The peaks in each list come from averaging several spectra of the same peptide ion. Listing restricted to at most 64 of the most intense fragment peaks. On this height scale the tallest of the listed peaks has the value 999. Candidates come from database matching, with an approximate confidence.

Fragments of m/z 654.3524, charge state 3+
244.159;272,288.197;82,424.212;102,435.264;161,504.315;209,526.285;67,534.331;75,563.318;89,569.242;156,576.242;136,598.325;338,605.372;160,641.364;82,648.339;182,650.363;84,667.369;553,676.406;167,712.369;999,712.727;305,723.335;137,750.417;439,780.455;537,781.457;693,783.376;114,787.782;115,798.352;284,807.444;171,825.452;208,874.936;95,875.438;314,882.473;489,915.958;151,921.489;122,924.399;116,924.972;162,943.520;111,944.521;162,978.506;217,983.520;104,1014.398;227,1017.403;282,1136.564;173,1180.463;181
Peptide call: IVAIHAAMGGGTGLNYFLR
Estimated probability: 0.99
Modifications: none | Chemical formula: C89H141N25O23S | Calculated monoisotopic mass: 1960.0353 Da | Intensity explained: 41% | Bonds covered: 13 of 18
Interpreted peaks: 288.20 (y2), 424.21 (int(YFL)), 435.26 (y3), 534.33 (b5), 598.33 (y4), 605.37 (b6), 648.34 (precursor-H2O 3+), 676.41 (b7), 712.37 (y5), 807.44 (b8), 825.45 (y6), 874.94 (y17 2+), 882.47 (y7), 915.96 (y18-NH3 2+), 921.49 (b10), 978.51 (b11), 983.52 (y8), 1136.56 (b13)

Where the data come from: Biological source: Zea mays. How were the ions fragmented? By CID.